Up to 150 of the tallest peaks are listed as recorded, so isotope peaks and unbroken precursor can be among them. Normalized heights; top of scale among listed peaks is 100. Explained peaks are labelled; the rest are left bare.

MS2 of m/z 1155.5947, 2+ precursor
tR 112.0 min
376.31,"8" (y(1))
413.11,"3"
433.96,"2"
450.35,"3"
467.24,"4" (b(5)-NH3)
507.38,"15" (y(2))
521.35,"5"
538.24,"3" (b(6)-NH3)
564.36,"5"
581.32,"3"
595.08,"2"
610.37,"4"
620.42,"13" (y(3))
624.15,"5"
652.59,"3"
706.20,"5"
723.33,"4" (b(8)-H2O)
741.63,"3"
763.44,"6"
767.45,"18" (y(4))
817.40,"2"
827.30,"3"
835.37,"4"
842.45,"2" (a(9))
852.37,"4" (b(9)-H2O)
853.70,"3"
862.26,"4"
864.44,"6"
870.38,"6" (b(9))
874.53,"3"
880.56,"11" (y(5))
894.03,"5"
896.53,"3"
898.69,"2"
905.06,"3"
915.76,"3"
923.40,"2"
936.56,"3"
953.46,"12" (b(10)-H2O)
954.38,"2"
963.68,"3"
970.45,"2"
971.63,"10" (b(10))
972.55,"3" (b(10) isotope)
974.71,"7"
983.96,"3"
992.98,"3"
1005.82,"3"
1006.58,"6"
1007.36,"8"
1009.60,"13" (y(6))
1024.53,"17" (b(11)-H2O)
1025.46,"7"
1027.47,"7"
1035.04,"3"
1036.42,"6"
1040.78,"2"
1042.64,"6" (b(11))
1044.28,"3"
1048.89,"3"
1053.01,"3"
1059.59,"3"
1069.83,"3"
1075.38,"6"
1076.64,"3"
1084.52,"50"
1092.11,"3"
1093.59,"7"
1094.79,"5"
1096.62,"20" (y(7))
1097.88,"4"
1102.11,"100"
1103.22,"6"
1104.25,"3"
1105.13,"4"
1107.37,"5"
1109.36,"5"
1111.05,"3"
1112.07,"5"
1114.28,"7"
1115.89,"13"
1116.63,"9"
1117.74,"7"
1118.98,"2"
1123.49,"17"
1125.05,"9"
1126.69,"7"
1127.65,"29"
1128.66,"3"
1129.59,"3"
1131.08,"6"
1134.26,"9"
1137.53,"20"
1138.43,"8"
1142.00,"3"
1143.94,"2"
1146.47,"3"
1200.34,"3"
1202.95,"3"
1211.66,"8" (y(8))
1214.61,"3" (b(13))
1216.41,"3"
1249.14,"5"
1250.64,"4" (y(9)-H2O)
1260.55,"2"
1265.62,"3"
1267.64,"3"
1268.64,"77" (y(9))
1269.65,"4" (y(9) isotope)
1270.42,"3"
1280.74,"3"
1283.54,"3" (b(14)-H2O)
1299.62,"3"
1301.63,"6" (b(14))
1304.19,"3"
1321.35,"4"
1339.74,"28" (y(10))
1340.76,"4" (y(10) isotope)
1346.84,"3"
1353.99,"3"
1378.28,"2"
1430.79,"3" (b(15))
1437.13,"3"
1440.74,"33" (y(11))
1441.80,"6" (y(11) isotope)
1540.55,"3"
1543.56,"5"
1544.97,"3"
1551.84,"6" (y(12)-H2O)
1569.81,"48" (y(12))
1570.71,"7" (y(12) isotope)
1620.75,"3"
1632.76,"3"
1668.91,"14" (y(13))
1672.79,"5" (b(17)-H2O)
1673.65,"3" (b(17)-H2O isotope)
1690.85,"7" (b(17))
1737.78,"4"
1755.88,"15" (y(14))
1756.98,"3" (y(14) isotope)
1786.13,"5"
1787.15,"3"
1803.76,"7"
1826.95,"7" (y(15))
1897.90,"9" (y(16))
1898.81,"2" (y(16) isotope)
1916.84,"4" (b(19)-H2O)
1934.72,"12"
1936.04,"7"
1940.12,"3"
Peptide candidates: {"NGQLAASVETAGDSELFLMK(tmt)": "very strong"}
Mods: a TMT 6/10/11-plex tag on K20 | Chemical formula: C97[13C]4H165N24[15N]O34S | Calculated monoisotopic mass: 2309.1776 Da | Protein match: Fascin (FSCN1, Q16658) | Residues the ladder does not order: N1-L4

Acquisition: The specimen is from Homo sapiens. Conditions of this sample: fraction: 17. The protease here was trypsin. Spectra were acquired by CID fragmentation; the instrument was Orbitrap Fusion Lumos. MS2 resolution: low (0.5 m/z tolerance).